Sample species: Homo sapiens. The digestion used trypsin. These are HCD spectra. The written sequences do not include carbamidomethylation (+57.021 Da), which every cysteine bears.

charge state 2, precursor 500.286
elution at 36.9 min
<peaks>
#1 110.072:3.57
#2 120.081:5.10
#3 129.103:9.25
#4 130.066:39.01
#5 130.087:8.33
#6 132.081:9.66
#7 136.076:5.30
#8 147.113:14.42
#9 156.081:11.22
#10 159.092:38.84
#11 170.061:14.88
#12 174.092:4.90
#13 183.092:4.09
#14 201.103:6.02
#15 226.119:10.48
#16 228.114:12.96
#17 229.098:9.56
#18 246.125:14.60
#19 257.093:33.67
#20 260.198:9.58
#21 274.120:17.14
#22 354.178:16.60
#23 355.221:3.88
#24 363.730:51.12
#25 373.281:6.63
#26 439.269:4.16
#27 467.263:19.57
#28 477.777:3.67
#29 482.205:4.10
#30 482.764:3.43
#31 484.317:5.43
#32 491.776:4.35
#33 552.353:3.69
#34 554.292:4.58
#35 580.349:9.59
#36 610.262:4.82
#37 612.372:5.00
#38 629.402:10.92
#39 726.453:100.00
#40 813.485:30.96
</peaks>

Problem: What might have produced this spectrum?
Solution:
  WSPQQLLK	99%

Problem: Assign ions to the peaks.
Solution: 147.113 = y1; 260.198 = y2; 373.281 = y3; 629.402 = y5; 726.453 = y6; 363.730 = y6^2+; 813.485 = y7; 274.120 = b2; 129.103 = y1-18; 130.087 = y1-17; 484.317 = y4-17; 612.372 = y5-17; 355.221 = y6-17^2+; 482.205 = b4-17; 610.262 = b5-17; 246.125 = a2; 491.776 = p-17^2+; 226.119 = int PQ; 354.178 = int PQQ; 467.263 = int PQQL; 580.349 = int PQQLL; 159.092 = imm W

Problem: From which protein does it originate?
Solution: eIF-2-alpha kinase GCN2 (EIF2AK4, Q9P2K8), residues 528 to 535.

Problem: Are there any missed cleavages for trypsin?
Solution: Zero.

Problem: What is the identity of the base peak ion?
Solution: The signal at m/z 726.453 is annotated y6: the last 6 residues (PQQLLK), charge 1+.